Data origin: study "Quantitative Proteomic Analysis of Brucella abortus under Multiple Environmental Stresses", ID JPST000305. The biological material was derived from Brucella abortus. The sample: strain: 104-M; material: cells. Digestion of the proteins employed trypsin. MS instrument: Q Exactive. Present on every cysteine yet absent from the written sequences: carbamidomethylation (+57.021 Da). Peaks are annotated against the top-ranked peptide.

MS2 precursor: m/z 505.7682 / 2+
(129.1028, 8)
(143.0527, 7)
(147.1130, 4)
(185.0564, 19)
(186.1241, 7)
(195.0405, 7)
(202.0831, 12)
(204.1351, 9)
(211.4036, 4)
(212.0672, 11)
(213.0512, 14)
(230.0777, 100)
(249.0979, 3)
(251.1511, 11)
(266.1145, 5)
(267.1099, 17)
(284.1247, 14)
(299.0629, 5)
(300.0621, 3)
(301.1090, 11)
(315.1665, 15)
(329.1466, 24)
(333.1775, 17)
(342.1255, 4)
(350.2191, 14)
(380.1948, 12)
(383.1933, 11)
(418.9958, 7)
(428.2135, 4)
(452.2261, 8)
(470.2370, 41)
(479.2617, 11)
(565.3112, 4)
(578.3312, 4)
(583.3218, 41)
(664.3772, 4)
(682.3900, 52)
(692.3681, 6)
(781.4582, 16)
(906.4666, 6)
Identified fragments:
y1-H2O	129.10
y1	147.11
y2-H2O	186.12
a2	202.08
y2	204.14
b2-H2O	212.07
b2-NH3	213.05
b2	230.08
internal-HE-H2O	249.10
internal-IH	251.15
internal-HE	267.11
y3-H2O	315.17
b3	329.15
y3	333.18
internal-VIH	350.22
internal-IHE	380.19
b4	428.21
y4-H2O	452.23
y4	470.24
internal-VIHE	479.26
y5-H2O	565.31
y5	583.32
y6-H2O	664.38
y6	682.39
y7	781.46
Candidate sequences:
  DNVVIHEGK - almost certain, 99%
PTMs: none
Precursor mass error: +2.6 ppm
Matched intensity: 80%
Bonds covered: 7 of 8
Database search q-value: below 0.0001
Protein: Translation initiation factor IF-2 (infB, Q57AA0)
Precursor neutral mass: 1009.522 Da
Stretches of unproven order: D1-N2